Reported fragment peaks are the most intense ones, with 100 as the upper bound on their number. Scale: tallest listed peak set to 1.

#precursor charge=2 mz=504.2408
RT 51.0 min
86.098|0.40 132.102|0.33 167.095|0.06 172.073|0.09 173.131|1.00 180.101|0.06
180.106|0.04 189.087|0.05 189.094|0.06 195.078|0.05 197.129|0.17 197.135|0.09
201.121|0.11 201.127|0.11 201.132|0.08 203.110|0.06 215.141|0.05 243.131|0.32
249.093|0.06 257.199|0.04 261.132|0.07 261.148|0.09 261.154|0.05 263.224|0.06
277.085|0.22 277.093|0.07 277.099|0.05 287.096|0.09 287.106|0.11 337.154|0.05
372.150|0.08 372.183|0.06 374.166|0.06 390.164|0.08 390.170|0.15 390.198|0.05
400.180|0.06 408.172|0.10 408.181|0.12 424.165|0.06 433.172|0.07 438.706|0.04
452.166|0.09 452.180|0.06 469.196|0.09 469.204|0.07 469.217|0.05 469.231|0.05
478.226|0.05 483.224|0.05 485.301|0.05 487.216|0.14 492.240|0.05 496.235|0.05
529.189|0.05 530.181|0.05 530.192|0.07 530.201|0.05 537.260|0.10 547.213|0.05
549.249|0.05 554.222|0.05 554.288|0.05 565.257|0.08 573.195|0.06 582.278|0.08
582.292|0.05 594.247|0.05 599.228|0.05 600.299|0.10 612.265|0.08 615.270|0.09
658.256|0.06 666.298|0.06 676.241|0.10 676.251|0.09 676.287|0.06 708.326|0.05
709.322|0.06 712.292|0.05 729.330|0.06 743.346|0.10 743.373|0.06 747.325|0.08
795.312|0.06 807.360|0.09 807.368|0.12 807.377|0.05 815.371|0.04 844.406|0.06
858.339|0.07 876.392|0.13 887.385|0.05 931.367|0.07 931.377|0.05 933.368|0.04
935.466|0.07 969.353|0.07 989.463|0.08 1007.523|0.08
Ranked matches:
- SINGDLM(+15.99)EL, probability 70%
- ATQADLM(+15.99)EL, probability 25%
- VNEGSLM(+15.99)EL, probability 5%
Peak assignments, taking the likeliest candidate: 86.098 imm L/I, 132.102 y1, 173.131 a2, 201.121 b2, 243.131 y2-H2O, 261.148 y2, 287.096 internal-NGD, 372.183 b4, 390.170 y3-H2O, 400.180 internal-INGD, 408.181 y3, 433.172 internal-GDLM(+15.99), 469.204 b5-H2O, 487.216 b5, 582.292 b6-H2O, 600.299 b6, 729.330 b7-H2O, 747.325 b7, 807.360 y7, 858.339 b8-H2O, 876.392 b8

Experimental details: Species: Homo sapiens. Sample conditions: strain: LCL 721.220; material: B-lymphoblast cell line; genotype: HLA-B*44:05 W147A mutant with tapasin; extract: MHC class I immunoaffinity purified peptides, acid eluted; fraction: 4. No protease was added before measurement. Measured on TripleTOF 5600.